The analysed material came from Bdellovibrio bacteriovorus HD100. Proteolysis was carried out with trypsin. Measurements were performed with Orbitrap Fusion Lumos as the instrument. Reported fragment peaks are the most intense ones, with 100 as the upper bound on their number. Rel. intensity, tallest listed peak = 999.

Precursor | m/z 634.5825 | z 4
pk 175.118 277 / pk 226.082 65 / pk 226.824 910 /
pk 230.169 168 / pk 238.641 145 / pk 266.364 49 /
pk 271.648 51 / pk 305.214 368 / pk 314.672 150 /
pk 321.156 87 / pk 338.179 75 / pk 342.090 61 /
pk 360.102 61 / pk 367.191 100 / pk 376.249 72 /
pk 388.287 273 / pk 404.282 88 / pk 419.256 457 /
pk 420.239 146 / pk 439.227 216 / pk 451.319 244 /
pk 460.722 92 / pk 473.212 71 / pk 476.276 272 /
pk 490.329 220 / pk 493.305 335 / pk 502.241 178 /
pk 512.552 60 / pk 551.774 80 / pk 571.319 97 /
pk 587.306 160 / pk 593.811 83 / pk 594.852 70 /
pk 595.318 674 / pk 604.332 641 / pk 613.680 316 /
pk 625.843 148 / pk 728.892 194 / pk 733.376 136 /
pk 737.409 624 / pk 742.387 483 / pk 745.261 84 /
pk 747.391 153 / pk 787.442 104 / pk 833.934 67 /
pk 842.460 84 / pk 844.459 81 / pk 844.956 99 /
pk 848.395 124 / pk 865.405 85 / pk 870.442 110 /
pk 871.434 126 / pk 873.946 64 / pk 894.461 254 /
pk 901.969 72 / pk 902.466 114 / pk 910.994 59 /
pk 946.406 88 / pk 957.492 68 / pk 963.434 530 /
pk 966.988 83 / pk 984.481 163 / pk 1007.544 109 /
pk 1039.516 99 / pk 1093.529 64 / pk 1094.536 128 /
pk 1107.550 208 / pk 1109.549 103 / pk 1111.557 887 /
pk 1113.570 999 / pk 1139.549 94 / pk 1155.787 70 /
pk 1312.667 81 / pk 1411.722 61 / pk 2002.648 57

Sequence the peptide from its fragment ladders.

The precursor is at m/z 634.5825, its charge is 4+, and its neutral mass is 2534.301 Da.

With water plus a proton (19.018) as the starting point, the y ladder from the C-terminus reads:
y1 175.118: +156.100 = R
y2 338.179: +163.061 = Y
y3 439.227: +101.048 = T
y(n) 595.318: +156.091 = a gap, perhaps R, or G + V
y(n) 742.387: +147.069 = F
y(n) 870.442: +128.055 = Q
y(n) 984.481: +114.039 = N
Last y -> MH+ (whole peptide): 1550.83 = a gap that this step does not resolve

b series, reading in from the N-terminus, initial value a proton (1.007):
b1 419.256: +418.249 = N with the terminal +304.21
b2 476.276: +57.020 = G
b3 604.332: +128.056 = Q
b4 733.376: +129.044 = E
b5 848.395: +115.019 = D
b6 963.434: +115.039 = D

From b 963.434, y 984.481 and the neutral mass: 588.40 = a gap, perhaps K(+304.21) + R

Reading, N- to C-terminus: [+304.2071]-NGQEDD(588.40 Da)NQF(156.091 Da)TYR (unresolved stretches are given as masses).

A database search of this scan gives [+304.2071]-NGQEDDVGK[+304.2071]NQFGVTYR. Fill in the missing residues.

- VGK[+304.2071]: calculated 588.392, observed 588.40
- GV: calculated 156.090, observed 156.091
Peptide mass: 2534.301 Da (calculated).

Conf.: confident, 99%
Ions assigned: 175.118 -> y1; 305.214 -> cleaved tag; 321.156 -> y2-17; 338.179 -> y2; 342.090 -> int EDD-18; 360.102 -> int EDD; 419.256 -> b1; 439.227 -> y3; 476.276 -> b2; 587.306 -> b3-17; 595.318 -> y5; 604.332 -> b3; 728.892 -> y10-17^2+; 733.376 -> b4; 737.409 -> y10^2+; 742.387 -> y6; 844.459 -> y12^2+; 844.956 -> y12^2+ isotope; 848.395 -> b5; 870.442 -> y7; 901.969 -> y13^2+; 902.466 -> y13^2+ isotope; 946.406 -> b6-17; 957.492 -> y14-18^2+; 963.434 -> b6; 984.481 -> y8